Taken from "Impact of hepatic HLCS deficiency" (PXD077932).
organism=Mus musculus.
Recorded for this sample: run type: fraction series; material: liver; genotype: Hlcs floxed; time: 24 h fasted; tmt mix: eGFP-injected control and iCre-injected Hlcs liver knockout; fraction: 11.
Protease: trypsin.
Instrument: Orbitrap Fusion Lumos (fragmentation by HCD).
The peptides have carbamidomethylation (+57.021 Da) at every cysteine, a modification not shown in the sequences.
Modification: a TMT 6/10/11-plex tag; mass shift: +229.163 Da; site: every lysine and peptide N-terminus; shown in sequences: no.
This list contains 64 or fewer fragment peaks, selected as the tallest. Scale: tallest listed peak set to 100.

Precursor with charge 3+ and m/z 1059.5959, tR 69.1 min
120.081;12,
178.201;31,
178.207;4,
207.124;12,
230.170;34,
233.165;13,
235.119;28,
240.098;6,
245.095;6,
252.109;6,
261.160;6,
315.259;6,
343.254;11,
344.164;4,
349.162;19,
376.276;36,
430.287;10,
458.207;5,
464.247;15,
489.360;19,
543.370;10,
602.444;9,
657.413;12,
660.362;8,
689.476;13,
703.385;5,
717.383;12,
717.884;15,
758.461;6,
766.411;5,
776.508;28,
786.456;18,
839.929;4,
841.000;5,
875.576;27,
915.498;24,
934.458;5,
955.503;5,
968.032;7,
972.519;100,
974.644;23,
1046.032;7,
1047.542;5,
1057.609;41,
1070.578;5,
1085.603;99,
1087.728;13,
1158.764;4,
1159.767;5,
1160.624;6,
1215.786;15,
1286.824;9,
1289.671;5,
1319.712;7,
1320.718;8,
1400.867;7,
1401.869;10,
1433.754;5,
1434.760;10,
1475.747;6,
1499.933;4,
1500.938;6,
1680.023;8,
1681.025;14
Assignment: LSLNEEGIPHNPM[Oxidation]VNAGAIVVSSLIK (prob. 0.99)
Modified residues: oxidation on M13
Molecular formula: C135[13C]8H240N34[15N]2O42S
Calculated monoisotopic mass: 3175.7681 Da
Precursor error: -0.7 ppm
Backbone bonds with an ion: 23 of 25
Measured neutral mass: 3175.766 Da
Peak annotations: 972.519: b7+, 1085.603: b8+, 1057.609: a8+, 376.276: y1+, 230.170: intact tag, 776.508: y5+, 235.119: PH internal, 875.576: y6+, 915.498: b6+, 974.644: y7+, 349.162: PHN internal, 489.360: y2+, 786.456: b5+, 1215.786: y10+, 717.884: b11++ M+1, 1681.025: y15-CH4SO+ M+1, 689.476: y4+, 1087.728: y8+, 207.124: PH-CO internal, 657.413: b4+, 717.383: b11++, 343.254: b1+, 430.287: b2+, 1401.869: y12+ M+1, 543.370: b3+, 602.444: y3+, 1286.824: y11+, 1320.718: b10+ M+1, 1680.023: y15-CH4SO+, 660.362: b10++, 1319.712: b10+, 1400.867: y12+, 245.095: PM[Oxidation] internal, 1500.938: y13+ M+1, 252.109: HN internal, 758.461: a5+, 315.259: a1+, 1433.754: b11+, 458.207: NPM[Oxidation]V internal, 1159.767: y9+ M+1, 1499.933: y13+, 344.164: PM[Oxidation]V internal, 1158.764: y9+